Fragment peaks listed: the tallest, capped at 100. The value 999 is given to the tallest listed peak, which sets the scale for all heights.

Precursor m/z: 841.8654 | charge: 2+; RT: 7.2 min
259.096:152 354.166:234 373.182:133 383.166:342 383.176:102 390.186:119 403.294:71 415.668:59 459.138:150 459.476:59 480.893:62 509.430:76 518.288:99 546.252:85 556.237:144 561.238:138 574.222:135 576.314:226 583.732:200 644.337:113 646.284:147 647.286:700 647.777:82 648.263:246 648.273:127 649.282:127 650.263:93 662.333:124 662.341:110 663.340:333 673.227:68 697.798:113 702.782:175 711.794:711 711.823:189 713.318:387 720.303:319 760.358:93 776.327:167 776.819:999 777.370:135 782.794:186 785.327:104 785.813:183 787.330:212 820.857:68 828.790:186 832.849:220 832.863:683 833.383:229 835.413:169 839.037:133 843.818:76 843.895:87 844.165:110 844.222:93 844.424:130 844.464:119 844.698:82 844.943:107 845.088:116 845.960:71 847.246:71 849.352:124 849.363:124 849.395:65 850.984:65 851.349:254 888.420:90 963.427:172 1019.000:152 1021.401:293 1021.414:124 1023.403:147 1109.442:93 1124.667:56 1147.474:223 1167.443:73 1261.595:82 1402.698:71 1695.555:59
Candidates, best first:
1. (-17.03)-QRDHEAEGDSGKEEL (0.99)
Modified residues: cyclisation to pyroglutamate on the N-terminus; Theoretical neutral mass: 1681.7180 Da; Precursor mass error: -1.0 ppm; Bond coverage: 10 of 14; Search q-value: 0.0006; Taxon: Mus musculus; Order not shown by the fragments: Q1-D3, H4-E5, S10-G11
Labelled peaks:
b13^2	711.794
b12^2	647.286
precursor-H2O^2	832.863
b3	383.166
b6	720.303
b9	1021.401
b13-H2O^2	702.782
y9	963.427
b14^2	776.327
b11-H2O^2	574.222
y7	777.370
b5	649.282
y6	662.333
b7	849.352
y3	390.186
y6-H2O	644.337
y4	518.288

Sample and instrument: The analysed material came from Mus musculus. Recorded for this sample: material: pancreas; extract: endogenous peptide extract. Was there a digestion step? No, the peptides were measured without protease treatment. Acquired on timsTOF HT.